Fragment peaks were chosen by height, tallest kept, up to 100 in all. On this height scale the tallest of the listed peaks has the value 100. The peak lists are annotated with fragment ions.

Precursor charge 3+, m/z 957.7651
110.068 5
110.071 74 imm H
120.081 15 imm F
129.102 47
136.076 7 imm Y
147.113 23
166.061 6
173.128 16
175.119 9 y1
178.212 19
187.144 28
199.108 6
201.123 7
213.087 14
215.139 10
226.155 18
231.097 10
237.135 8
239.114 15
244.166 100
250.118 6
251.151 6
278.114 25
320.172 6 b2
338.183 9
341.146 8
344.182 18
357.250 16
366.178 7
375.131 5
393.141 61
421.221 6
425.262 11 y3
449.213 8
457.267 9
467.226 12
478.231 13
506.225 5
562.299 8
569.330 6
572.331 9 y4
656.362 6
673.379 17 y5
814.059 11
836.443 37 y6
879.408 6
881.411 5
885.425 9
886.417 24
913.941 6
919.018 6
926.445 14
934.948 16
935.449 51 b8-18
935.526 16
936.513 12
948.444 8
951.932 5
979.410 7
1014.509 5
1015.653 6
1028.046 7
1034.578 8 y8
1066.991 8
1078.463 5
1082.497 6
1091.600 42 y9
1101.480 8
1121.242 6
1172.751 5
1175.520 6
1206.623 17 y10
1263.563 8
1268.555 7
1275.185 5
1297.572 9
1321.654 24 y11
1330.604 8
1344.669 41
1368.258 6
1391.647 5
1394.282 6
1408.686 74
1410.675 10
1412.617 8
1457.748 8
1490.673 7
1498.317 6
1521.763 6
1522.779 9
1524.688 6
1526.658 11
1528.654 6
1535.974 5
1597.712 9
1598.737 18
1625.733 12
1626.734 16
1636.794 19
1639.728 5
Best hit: YRPGLAKS[Phospho]W[Oxidation]DIS[Phospho]DDGVVYTFHLR [probable]; alternatively Y[Phospho]RPGLAKS[Phospho]W[Oxidation]DISDDGVVYTFHLR [unlikely]
Same sequence; the site is what is uncertain.
Theoretical neutral mass: 2870.2830 Da | Measured neutral mass: 2870.273 Da | Residues the ladder does not order: Y1-R2, P3-S12, H21-L22

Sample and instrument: The sample under study is from Borreliella burgdorferi. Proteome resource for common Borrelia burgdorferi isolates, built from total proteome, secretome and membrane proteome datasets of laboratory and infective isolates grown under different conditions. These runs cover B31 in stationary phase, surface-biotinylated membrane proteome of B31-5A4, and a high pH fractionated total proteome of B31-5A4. Recorded for this sample: run type: fraction series; strain: B31-5A4; extract: total proteome, high pH reversed-phase fractionation; fraction: fraction 4.